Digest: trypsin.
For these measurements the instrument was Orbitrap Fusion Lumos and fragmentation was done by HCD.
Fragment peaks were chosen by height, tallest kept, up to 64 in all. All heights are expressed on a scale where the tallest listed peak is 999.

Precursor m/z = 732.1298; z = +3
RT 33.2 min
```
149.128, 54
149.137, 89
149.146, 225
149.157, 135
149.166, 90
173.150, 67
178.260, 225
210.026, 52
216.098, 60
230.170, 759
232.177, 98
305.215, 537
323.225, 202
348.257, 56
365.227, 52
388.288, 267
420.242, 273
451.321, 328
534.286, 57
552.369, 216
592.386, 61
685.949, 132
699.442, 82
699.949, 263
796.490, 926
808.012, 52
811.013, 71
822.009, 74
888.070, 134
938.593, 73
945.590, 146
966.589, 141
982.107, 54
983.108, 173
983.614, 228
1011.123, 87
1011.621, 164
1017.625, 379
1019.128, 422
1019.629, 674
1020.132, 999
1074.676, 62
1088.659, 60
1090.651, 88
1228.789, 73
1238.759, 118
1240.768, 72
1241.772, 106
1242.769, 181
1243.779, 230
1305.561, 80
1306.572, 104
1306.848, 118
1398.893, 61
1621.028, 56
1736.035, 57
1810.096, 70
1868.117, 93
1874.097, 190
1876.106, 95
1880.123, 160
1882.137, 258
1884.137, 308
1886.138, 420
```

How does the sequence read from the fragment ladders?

With m/z 732.1298 and charge 3+, the precursor has a neutral mass of 2193.368 Da.

y ions, from the C-terminus, starting at water plus a proton (19.018):
y1 451.321: +432.303 = K(+304.21)
y2 552.369: +101.048 = T
y3 699.442: +147.073 = F
y4 796.490: +97.048 = P
y5 1228.789: +432.299 = K(+304.21)
MH+ minus the last y ion: 965.59 = an unresolved gap

For the b series, read from the N-terminus and start from a proton (1.007):
b1 420.242: +419.235 = D with the terminal +304.21
b2 534.286: +114.044 = N
b3 966.589: +432.303 = K(+304.21)
b4 1398.893: +432.304 = K(+304.21)

(+304.21)-DNK(+304.21)K(+304.21)PFTK(+304.21) matches; calculated mass 2193.363 Da.

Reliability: 99%
Fragment matches: tag ion at 305.215, b1 at 420.242, y1 at 451.321, b2 at 534.286, y2 at 552.369, y7³⁺ at 592.386, y3 at 699.442, b4²⁺ at 699.949, y4 at 796.490, b6²⁺ at 822.009, y7²⁺ at 888.070, a3 at 938.593, b3 at 966.589, y5 at 1228.789, b4 at 1398.893